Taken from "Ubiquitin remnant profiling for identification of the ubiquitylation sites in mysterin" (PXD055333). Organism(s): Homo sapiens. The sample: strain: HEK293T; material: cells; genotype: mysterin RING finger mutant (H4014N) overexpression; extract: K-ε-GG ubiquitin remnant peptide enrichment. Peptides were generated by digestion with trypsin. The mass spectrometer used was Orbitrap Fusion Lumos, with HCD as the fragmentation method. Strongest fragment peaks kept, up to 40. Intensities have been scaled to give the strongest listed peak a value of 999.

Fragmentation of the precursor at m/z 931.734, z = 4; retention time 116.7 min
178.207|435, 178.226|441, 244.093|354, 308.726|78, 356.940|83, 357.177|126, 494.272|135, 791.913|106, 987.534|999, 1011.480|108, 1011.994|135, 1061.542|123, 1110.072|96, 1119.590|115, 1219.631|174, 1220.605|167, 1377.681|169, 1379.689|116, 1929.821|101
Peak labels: b(2) 244.093, b(3) 357.177, y(9)++ 494.272, y(9) 987.534, y(11) 1219.631, y(13) 1377.681
Hits: {"DQIYDIFQK(+114.04)LNSNTQVVLLSATMPSDVLEVTK": "60%"}
Measured neutral mass: 3722.907 Da